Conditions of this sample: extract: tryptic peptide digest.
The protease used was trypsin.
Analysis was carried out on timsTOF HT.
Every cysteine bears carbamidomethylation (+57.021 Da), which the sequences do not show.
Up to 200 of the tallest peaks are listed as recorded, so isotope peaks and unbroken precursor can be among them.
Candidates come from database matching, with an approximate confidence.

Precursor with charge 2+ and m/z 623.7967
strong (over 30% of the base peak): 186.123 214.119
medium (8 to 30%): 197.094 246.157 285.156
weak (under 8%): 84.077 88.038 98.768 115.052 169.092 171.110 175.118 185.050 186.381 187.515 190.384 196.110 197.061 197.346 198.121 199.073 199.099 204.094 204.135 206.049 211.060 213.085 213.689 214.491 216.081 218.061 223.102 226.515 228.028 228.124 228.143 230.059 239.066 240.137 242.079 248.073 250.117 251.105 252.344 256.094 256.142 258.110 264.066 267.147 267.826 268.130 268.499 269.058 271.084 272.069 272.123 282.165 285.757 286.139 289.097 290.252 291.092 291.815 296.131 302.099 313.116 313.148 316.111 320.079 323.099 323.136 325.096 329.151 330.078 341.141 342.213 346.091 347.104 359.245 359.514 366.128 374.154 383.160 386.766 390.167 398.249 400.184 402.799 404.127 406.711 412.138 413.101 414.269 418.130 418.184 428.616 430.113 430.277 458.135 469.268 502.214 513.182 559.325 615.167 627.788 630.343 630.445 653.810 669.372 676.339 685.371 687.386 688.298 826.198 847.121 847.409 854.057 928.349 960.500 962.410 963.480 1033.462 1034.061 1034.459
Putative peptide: NVADCGAEALAR
Confidence: 0.99
Modifications: only the fixed ones
Precursor error: +1.3 ppm
Explained intensity: 70%
Measured neutral mass: 1245.579 Da
Order not shown by the fragments: N1-V2, G6-A7
Fragment assignments: y1 (175.118), y2 (246.157), y3 (359.245), y4 (430.277), y5 (559.325), y7 (687.386), y8 (847.409), y10 (1033.462), b2 (214.119), b3 (285.156), b4 (400.184), y3-NH3 (342.213), y7-H2O (669.372), b2-H2O (196.110), b2-NH3 (197.094), b3-H2O (267.147), b3-NH3 (268.130), b4-NH3 (383.160), a2 (186.123), internal-CG (218.061), internal-GAE (258.110), internal-AEA (272.123), internal-VAD (286.139), internal-CGA (289.097), internal-ADC (347.104), internal-ADCG (404.127), y10 M+1 (1034.459)